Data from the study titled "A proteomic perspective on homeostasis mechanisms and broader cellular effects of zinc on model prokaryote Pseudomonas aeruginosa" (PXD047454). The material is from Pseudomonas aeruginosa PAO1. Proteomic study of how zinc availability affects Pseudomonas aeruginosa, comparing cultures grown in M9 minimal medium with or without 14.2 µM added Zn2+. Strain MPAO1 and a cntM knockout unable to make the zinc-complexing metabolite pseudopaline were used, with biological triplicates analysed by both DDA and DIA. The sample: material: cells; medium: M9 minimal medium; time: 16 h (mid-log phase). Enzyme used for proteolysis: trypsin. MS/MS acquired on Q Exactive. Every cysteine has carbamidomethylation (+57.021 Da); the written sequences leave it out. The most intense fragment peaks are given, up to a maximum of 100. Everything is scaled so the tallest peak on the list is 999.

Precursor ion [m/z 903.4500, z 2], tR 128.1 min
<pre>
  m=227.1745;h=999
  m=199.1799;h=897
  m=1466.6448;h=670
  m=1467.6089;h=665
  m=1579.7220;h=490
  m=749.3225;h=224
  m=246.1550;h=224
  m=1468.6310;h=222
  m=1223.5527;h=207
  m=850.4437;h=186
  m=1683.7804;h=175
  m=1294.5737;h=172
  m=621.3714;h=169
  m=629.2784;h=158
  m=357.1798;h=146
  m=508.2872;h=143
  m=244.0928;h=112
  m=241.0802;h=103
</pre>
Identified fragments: 246.1550: y2 +AR, 508.2872: y4 +YV, 621.3714: y5 +L, 850.4437: y7 +ND, 1223.5527: y10 +DEE, 1294.5737: y11 +A, 1466.6448: y13 +GD, 1579.7220: y14 +I, 227.1745: b2 +IL, 199.1799: a2, 244.0928: int. EN
Ranked matches: {"ILIGDADEENDLYVAR": "99%"}
PTMs: none; Molecular formula: C78H124N20O29; Error: +0.6 ppm; Explained intensity: 72%; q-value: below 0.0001; Species: Pseudomonas aeruginosa; Order not shown by the fragments: G4-D5, D7-E9, N10-D11, Y13-V14, A15-R16